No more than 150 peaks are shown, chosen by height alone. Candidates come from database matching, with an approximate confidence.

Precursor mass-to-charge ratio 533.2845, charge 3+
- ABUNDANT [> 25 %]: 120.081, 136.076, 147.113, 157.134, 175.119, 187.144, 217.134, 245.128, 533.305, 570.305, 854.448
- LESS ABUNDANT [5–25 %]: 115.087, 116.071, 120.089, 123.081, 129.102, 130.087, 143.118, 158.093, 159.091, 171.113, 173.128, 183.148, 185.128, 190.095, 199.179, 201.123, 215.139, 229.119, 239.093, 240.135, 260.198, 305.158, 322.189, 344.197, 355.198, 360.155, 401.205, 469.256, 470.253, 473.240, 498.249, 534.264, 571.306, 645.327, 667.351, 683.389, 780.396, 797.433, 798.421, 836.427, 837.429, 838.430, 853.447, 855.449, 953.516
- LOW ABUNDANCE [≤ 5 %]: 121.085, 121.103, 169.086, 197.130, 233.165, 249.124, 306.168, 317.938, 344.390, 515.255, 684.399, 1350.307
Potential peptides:
#1 IATDPFVGNLTFFR	99%
Elemental formula: C76H112N18O20 | Calculated mass: 1596.8300 Da | Error: +1.0 ppm | Matched intensity: 61% | Measured neutral mass: 1596.832 Da
Annotation:
  175.119 y1
  322.189 y2
  469.256 y3
  570.305 y4
  683.389 y5
  797.433 y6
  854.448 y7
  953.516 y8
  185.128 b2
  401.205 b4
  498.249 b5
  645.327 b6
  158.093 y1-NH3
  305.158 y2-NH3
  780.396 y6-NH3
  837.429 y7-NH3
  157.134 a2
  187.144 int LT-CO
  197.130 int LT-H2O
  215.139 int LT
  217.134 int PF-CO
  245.128 int PF
  249.124 int TF
  344.197 int PFV
  360.155 int DPF
  120.081 imm F
  121.085 imm F+i
  571.306 y4+i
  684.399 y5+i
  838.430 y7-NH3+i
  855.449 y7+i

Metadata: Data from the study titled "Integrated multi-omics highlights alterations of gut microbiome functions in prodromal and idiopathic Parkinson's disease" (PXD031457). The sample: organism: human gut metagenome; material: feces. The enzyme used for digestion was trypsin. The mass spectrometer used for acquisition was Q Exactive HF.